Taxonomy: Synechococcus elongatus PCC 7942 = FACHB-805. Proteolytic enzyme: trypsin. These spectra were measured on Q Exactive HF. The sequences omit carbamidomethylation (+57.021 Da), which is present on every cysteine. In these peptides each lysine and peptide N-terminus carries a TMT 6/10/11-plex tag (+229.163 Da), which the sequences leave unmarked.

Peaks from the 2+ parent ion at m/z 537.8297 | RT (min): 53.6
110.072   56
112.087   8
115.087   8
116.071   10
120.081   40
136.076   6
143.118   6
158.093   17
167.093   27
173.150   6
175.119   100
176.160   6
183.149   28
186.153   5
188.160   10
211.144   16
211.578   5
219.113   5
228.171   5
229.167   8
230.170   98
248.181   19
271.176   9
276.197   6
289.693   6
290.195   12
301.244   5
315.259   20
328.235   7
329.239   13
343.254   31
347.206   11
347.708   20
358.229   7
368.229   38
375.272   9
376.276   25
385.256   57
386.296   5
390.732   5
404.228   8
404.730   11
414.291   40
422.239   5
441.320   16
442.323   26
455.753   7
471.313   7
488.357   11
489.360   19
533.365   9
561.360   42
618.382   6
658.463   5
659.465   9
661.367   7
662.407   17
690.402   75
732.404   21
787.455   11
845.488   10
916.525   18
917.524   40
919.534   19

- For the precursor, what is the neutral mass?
  The neutral mass is 1073.645 Da, from (m/z − 1.00728) × 2.

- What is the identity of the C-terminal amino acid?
  R = arginine.

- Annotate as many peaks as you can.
  y1 = 175.119, y3 = 385.256, y5 = 661.367, y6 = 732.404, b1 = 343.254, b2 = 414.291, b3 = 561.360, b4 = 690.402, b5 = 787.455, y1-17 = 158.093, y2-17 = 271.176, y3-17 = 368.229, a1 = 315.259, a2 = 386.296, a3 = 533.365, a4 = 662.407, PI-28 internal = 183.149, PI internal = 211.144, AF internal = 219.113, immonium R-17 = 112.087, immonium F = 120.081, whole tag = 230.170

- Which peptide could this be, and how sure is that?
  LAFEPIR - confident, 99%

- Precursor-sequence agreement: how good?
  The deviation from the calculated m/z of 537.8291 is +1.1 ppm.